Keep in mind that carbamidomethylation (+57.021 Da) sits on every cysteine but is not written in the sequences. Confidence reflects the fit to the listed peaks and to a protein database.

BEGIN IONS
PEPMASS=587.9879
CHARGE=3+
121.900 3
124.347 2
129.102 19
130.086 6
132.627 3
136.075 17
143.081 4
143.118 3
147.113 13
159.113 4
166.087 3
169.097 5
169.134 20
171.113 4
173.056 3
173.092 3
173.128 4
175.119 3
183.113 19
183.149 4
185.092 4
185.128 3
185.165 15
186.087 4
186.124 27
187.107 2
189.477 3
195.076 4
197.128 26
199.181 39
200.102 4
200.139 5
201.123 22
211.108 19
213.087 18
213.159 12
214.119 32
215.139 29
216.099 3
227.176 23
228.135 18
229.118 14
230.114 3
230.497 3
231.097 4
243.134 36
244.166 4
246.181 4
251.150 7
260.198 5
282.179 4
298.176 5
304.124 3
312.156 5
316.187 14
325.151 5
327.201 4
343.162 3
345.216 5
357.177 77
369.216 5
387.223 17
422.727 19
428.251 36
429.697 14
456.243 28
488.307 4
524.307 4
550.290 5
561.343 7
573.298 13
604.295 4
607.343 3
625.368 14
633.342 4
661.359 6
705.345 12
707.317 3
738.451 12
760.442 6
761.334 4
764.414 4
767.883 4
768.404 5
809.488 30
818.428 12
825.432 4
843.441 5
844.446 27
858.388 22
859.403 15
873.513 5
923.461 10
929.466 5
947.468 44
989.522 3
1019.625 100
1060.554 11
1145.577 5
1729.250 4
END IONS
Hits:
1. LNGGDGQTPIAIHEVIK | 0.99
Mods: none
Elemental formula: C77H128N22O25
Calculated monoisotopic mass: 1760.9421 Da
Precursor mass error: -0.1 ppm
Cleavages seen: 9 of 16
Protein match: Peptidase S1 domain-containing protein (NEMVEDRAFT_v1g83864, A7RJF4)
Residues: 67-83
Assignments:
y1-H2O 129.102
y1-NH3 130.086
y1 147.113
a2 200.139
b2-NH3 211.108
b2 228.135
y2 260.198
b4-NH3 325.151
y4 488.307
y16³⁺ 550.290
y5 625.368
y6 738.451
y7 809.488
y9 1019.625

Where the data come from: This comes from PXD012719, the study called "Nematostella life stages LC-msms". The sample analysed here came from Nematostella vectensis. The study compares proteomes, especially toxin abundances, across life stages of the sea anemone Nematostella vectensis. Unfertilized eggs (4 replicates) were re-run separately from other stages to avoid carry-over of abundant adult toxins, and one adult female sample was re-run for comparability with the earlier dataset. enzyme=trypsin. Note that the instrument was Q Exactive. Processing: isotope clusters collapsed and converted to charge 1; other peaks left as measured.